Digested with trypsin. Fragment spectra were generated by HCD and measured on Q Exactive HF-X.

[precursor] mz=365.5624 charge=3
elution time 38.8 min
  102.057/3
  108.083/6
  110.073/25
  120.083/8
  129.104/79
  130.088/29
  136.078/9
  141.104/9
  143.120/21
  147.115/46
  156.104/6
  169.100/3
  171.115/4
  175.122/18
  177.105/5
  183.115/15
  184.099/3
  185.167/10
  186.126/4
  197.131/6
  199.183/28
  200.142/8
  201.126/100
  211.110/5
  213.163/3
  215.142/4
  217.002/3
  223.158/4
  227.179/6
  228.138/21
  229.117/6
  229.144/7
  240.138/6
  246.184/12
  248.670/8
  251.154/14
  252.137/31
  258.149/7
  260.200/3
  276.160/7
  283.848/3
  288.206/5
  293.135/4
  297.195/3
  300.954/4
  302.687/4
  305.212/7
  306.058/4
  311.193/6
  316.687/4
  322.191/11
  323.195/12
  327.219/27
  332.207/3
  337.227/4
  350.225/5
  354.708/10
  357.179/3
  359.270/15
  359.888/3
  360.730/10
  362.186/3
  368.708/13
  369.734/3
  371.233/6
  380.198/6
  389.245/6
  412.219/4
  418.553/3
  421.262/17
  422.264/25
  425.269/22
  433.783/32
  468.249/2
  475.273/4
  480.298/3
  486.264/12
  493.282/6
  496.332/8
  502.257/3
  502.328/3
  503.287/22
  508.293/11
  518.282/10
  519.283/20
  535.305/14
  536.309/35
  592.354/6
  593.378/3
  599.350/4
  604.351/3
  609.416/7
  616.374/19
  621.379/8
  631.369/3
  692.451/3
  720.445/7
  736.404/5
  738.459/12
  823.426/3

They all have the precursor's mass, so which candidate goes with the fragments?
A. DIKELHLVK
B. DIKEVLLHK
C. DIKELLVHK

Answer: A, DIKELHLVK.

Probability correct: 99%
Peak assignments:
147.115: y1
246.184: y2
359.270: y3
496.332: y4
248.670: y4++
609.416: y5
305.212: y5++
738.459: y6
369.734: y6++
433.783: y7++
327.219: y8+++
486.264: b4
599.350: b5
736.404: b6
368.708: b6++
129.104: y1-H2O
130.088: y1-NH3
720.445: y6-H2O
360.730: y6-H2O++
425.269: y7-NH3++
211.110: b2-H2O
468.249: b4-H2O
201.126: a2
359.888: prec-NH3+++
350.225: int(HLV)
362.186: int(ELH-H2O)
371.233: int(IKE)
380.198: int(ELH)
493.282: int(ELHL)
508.293: int(KELH)
102.057: imm(E)
110.073: imm(H)